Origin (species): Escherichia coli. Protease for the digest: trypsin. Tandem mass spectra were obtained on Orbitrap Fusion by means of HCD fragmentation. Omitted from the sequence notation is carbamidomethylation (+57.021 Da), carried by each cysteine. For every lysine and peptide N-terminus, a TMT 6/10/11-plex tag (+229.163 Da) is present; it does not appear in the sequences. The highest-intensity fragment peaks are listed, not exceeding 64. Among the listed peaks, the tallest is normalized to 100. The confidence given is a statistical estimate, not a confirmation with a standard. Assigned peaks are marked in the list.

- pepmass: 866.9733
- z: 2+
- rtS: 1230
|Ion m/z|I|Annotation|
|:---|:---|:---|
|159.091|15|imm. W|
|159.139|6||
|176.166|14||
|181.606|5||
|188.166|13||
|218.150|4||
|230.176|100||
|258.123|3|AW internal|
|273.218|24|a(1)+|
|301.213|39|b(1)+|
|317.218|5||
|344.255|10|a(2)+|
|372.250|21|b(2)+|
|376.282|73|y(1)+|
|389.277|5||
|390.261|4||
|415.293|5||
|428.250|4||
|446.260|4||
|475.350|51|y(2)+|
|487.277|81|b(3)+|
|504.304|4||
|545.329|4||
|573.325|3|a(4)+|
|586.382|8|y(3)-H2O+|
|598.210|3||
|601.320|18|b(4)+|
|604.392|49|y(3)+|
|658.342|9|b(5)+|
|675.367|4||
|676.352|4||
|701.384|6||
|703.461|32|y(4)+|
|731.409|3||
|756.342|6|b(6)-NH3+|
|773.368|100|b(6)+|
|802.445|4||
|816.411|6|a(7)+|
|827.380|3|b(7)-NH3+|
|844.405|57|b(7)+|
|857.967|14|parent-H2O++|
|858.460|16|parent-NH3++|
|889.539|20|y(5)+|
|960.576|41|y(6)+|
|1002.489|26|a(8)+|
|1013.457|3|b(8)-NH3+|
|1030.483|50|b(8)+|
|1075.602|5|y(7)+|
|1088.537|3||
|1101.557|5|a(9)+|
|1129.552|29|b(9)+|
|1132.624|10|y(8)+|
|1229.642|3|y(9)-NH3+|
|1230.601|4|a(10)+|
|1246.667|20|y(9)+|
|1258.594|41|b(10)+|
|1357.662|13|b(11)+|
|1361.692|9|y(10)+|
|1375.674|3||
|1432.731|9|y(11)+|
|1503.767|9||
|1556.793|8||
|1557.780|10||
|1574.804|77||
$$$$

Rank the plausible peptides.
AADNGDAWVEVK (0.99)